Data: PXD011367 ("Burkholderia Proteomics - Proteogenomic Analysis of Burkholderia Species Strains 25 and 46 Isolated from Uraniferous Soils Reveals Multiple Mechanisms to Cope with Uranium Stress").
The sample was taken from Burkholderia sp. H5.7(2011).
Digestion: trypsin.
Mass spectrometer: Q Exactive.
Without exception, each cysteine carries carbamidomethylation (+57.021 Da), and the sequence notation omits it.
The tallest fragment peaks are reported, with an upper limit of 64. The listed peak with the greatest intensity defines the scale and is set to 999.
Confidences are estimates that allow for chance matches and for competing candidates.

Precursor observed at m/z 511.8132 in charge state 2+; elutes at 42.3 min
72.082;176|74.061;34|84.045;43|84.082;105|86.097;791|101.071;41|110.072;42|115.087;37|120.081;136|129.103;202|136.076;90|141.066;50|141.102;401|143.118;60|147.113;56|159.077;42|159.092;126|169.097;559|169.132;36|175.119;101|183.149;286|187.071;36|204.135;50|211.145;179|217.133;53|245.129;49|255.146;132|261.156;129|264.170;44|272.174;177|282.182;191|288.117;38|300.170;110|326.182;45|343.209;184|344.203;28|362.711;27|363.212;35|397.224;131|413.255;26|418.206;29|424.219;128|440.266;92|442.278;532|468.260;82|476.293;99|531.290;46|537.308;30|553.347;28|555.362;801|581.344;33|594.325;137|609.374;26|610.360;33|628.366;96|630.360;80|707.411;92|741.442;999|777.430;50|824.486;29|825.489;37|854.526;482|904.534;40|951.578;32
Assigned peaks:
175.119  y1
272.174  y2
343.209  y3
442.278  y4
555.362  y5
741.442  y6
854.526  y7
951.578  y8
476.293  y8^2
169.097  b2
282.182  b3
468.260  b4
581.344  b5
255.146  y2-NH3
326.182  y3-NH3
362.711  y6-NH3^2
264.170  b3-H2O
141.102  a2
440.266  a4
553.347  a5
183.149  internal PL-CO
211.145  internal PL
300.170  internal LW
397.224  internal PLW
413.255  internal LWL
609.374  internal PLWLV
72.082  V immonium
86.097  L/I immonium
159.092  W immonium
Candidate: APLWLVAPR (very strong)
Elemental formula: C50H79N13O10; Calculated mass: 1021.6073 Da; Precursor mass error: +4.5 ppm; Share of listed intensity explained: 76%; Bond coverage: 8 of 8; Order not shown by the fragments: none